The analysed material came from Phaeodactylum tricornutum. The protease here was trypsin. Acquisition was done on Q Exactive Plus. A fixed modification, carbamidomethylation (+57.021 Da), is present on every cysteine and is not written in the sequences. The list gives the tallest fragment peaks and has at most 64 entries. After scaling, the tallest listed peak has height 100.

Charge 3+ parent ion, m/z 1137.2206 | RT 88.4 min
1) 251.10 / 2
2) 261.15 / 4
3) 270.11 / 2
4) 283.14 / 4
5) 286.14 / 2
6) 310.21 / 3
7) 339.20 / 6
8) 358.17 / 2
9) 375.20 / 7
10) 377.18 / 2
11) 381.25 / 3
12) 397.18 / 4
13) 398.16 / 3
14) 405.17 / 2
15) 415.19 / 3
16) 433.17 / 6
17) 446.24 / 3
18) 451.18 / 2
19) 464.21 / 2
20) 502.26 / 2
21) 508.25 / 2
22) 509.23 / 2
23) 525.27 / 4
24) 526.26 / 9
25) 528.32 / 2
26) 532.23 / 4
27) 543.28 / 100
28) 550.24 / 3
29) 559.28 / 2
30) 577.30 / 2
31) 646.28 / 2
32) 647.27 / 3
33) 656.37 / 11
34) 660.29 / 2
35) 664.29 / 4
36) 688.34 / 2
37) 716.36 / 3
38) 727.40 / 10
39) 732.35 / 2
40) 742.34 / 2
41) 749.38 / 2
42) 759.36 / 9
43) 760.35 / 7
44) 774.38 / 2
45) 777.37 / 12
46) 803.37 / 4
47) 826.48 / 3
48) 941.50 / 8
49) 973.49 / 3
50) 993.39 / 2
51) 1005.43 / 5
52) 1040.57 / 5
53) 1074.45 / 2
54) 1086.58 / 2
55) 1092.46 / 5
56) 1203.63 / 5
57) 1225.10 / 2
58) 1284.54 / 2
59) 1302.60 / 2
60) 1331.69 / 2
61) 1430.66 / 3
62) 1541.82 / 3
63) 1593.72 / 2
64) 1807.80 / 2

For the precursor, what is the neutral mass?
A neutral mass of 3408.640 Da follows from (m/z − 1.00728) × 3.

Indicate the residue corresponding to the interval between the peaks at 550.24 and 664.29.
Measured gap 114.05 versus residue mass 114.04: a match to asparagine (N).

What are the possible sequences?
1. EASYVNIPVIAFCDSDSPLQYVDVAIPANNK, high, 99%

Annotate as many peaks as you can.
y2 (261.15), y3 (375.20), y4 (446.24), y5 (543.28), y6 (656.37), y7 (727.40), y8 (826.48), y9 (941.50), y10 (1040.57), y11 (1203.63), y12 (1331.69), y14 (1541.82), b4 (451.18), b5 (550.24), b6 (664.29), b7 (777.37), b9 (973.49), b10 (1086.58), y3-NH3 (358.17), y5-NH3 (526.26), b3-H2O (270.11), b4-H2O (433.17), b5-H2O (532.23), b6-H2O (646.28), b6-NH3 (647.27), b7-H2O (759.36), b7-NH3 (760.35), a7 (749.38), internal SY (251.10), internal PAN (283.14), internal DVA (286.14), internal IPV (310.21), internal PLQ (339.20), internal YVN (377.18), internal PVIA (381.25), internal PANN (397.18), internal SYVN (464.21), internal PLQY (502.26), internal PVIAFC (688.34), internal PLQYVD (716.36)

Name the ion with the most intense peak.
The peak at m/z 543.28 is the ion y5, which here means the last 5 residues (PANNK), charge 1+.

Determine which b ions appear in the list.
b4, b5, b6, b7, b9 and b10.

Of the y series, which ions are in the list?
y2, y3, y4, y5, y6, y7, y8, y9, y10, y11, y12 and y14.

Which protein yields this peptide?
40S ribosomal protein SA (PTTT1_LOCUS25062, A0A8J9T479), residues 139 to 169.